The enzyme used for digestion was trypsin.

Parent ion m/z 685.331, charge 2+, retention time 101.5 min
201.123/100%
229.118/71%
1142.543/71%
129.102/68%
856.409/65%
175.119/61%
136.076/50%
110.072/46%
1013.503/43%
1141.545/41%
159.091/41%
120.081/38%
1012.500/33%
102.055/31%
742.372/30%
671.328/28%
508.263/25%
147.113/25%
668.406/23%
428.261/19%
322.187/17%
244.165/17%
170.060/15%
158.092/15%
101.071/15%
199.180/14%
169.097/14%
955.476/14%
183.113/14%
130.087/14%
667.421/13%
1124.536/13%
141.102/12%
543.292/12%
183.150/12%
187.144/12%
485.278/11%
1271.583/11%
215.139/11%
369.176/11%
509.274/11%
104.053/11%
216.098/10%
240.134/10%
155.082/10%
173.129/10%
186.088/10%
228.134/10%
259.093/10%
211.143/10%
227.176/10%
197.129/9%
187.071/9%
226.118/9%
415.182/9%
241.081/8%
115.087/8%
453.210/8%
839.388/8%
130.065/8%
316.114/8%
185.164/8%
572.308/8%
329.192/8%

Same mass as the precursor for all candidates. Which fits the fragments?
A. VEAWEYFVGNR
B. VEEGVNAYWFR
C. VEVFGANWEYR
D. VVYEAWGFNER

Answer: B, VEEGVNAYWFR. For the b and y ions, the match counts are 3 for A, 11 for B, 3 for C and 1 for D.

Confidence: 0.99
Labelled peaks:
  102.055 imm(E)
  120.081 imm(F)
  136.076 imm(Y)
  158.092 y1-NH3
  159.091 imm(W)
  175.119 y1
  186.088 internal-NA
  187.071 internal-EG
  201.123 a2
  229.118 b2
  241.081 internal-EE-H2O
  259.093 internal-EE
  316.114 internal-EEG
  322.187 y2
  415.182 b4
  508.263 y3
  671.328 y4
  742.372 y5
  839.388 y6-NH3
  856.409 y6
  955.476 y7
  1012.500 y8
  1141.545 y9